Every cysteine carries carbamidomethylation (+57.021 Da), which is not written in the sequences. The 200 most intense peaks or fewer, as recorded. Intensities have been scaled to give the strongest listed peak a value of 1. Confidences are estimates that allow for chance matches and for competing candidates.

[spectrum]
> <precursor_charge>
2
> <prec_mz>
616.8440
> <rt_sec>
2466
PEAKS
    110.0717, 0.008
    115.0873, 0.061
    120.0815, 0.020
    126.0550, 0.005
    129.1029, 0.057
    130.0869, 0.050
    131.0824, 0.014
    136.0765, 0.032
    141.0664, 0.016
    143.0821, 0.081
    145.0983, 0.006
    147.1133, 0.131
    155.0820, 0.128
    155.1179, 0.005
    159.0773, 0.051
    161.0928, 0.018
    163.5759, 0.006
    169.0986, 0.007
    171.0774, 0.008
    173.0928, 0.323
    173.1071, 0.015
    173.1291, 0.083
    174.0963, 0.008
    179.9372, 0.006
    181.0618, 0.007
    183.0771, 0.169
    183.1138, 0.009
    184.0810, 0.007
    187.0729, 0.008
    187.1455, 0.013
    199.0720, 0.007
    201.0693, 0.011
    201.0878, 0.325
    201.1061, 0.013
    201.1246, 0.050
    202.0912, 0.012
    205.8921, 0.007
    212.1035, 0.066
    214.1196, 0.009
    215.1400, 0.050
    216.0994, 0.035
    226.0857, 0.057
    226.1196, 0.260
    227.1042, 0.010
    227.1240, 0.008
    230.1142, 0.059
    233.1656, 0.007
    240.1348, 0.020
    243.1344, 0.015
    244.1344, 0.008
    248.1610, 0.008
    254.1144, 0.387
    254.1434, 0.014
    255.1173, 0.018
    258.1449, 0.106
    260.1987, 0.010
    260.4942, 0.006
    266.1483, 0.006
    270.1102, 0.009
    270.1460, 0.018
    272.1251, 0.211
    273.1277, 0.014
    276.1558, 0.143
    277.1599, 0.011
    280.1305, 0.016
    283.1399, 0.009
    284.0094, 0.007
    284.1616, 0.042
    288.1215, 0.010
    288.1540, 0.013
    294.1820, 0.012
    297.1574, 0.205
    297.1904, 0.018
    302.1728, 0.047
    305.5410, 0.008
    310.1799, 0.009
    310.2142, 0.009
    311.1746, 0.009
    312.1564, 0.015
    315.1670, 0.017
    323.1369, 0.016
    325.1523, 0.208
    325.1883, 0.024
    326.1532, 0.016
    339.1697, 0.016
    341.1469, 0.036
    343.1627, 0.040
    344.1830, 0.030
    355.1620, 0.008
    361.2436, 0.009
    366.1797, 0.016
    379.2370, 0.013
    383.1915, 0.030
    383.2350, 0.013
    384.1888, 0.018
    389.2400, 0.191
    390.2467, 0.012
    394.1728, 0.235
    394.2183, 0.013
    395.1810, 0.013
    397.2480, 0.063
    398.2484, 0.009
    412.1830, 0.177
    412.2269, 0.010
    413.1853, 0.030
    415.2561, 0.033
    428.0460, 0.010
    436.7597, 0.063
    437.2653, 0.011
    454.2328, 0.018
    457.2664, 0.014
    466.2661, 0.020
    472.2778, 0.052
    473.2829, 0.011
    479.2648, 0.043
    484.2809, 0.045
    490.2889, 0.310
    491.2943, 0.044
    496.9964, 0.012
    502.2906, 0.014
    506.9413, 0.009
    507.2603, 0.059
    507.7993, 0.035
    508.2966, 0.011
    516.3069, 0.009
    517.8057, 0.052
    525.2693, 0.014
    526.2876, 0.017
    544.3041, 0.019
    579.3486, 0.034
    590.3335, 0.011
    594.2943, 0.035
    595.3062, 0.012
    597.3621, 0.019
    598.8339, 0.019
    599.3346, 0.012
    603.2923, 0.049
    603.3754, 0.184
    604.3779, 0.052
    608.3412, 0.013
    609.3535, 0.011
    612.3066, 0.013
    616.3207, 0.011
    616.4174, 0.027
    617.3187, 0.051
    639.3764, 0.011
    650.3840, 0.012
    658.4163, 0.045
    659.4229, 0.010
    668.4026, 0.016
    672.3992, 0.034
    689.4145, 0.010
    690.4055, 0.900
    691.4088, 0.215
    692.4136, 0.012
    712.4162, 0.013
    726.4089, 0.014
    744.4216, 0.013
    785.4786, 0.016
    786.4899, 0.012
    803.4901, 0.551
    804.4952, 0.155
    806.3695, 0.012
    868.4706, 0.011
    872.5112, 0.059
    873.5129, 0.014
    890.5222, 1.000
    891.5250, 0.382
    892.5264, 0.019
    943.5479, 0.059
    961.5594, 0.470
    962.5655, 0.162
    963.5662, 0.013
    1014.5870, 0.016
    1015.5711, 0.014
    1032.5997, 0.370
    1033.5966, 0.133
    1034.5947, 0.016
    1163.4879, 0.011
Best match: EAAASLSLTLQ(+0.98)K
Confidence: almost certain, 99%
Alternative assignments: none close
Elemental formula: C53H93N13O20; Calculated monoisotopic mass: 1231.6660 Da; Precursor error: +6.1 ppm; Bond coverage: 10 of 11; Protein match: SUN domain-containing protein 2 (SUN2, Q9UH99); Protein positions: 506-517; Organism: Homo sapiens; Measured neutral mass: 1231.673 Da
Matched peaks: 890.5222 y8, 690.4055 y6, 803.4901 y7, 961.5594 y9, 254.1144 b3-H2O, 891.5250 y8 13C, 1032.5997 y10, 201.0878 b2, 173.0928 a2, 490.2889 y4, 691.4088 y6 13C, 272.1251 b3, 325.1523 b4-H2O, 389.2400 y3, 603.3754 y5, 412.1830 b5-H2O, 183.0771 b2-H2O, 962.5655 y9 13C, 804.4952 y7 13C, 276.1558 y2, 1033.5966 y10 13C, 147.1133 y1, 258.1449 y2-H2O, 173.1291 int(SL-CO), 143.0821 int(AA), 212.1035 int(AAS-H2O), 436.7597 y8-H2O++, 115.0873 int(AA-CO), 872.5112 y8-H2O, 230.1142 int(AAS), 943.5479 y9-H2O, 129.1029 y1-H2O, 604.3779 y5 13C, 472.2778 y4-H2O, 159.0773 int(AS), 130.0869 y1-NH3, 201.1246 int(SL), 215.1400 int(LT), 302.1728 int(SLT), 491.2943 y4 13C, 284.1616 int(SLT-H2O), 343.1627 b4, 507.7993 y10-H2O++, 672.3992 y6-H2O, 415.2561 int(LSLT), 413.1853 b5-H2O 13C, 344.1830 int(TLQ(+0.98)), 892.5264 y8 13C2, 270.1460 int(SLS-H2O), 255.1173 b3-H2O 13C, 315.1670 a4, 1034.5947 y10 13C2, 1014.5870 y10-H2O, 785.4786 y7-H2O, 141.0664 int(AS-H2O), 326.1532 b4-H2O 13C, 243.1344 int(LQ(+0.98)), 1015.5711 y10-NH3, 457.2664 int(LTLQ(+0.98)), 131.0824 int(AS-CO), 273.1277 b3 13C, 873.5129 y8-H2O 13C, 525.2693 b6-H2O, 612.3066 b7-H2O, 187.1455 int(LT-CO), 963.5662 y9 13C2, 288.1540 int(SLS), 390.2467 y3 13C, 202.0912 b2 13C, 692.4136 y6 13C2, 508.2966 y10-H2O++ 13C, 473.2829 y4-H2O 13C, 277.1599 y2 13C, 437.2653 y8-H2O++ 13C, 214.1196 int(AAA), 183.1138 int(SL-H2O), 174.0963 a2 13C, 184.0810 b2-H2O 13C

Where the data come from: In terms of species, the sample is from Homo sapiens. Enzyme: trypsin. The data were collected using HCD fragmentation.